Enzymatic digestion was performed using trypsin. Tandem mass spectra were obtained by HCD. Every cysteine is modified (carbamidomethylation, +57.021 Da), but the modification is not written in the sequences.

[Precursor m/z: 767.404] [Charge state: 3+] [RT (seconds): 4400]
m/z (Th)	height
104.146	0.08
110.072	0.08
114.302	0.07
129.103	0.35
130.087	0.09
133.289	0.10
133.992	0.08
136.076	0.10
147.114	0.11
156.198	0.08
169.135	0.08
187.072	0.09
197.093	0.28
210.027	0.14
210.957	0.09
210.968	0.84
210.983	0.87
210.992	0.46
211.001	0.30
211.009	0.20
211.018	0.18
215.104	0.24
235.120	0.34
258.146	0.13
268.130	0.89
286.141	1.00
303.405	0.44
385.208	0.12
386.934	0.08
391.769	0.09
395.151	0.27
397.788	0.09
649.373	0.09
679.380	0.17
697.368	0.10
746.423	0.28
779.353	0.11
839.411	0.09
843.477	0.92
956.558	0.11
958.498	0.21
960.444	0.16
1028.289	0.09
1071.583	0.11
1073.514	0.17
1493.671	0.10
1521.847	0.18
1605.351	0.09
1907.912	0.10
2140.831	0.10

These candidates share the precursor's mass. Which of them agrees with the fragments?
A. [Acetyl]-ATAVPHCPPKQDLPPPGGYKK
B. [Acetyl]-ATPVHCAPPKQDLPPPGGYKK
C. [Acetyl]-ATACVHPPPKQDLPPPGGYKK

Answer: A ([Acetyl]-ATAVPHCPPKQDLPPPGGYKK). Matched b and y fragment ions: 12 for A, 9 for B and 10 for C.

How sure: 99%
Ions assigned:
imm H: 110.072
y1-H2O+: 129.103
y1-NH3+: 130.087
imm Y: 136.076
y1+: 147.114
b2-H2O+: 197.093
b2+: 215.104
int(PH): 235.120
a3+: 258.146
b3-H2O+: 268.130
b3+: 286.141
b4+: 385.208
int(PHC): 395.151
y6+: 649.373
int(PPKQDL): 679.380
y7+: 746.423
b7+: 779.353
y8+: 843.477
y9+: 956.558
y17++: 958.498
y10+: 1071.583
y14+: 1521.847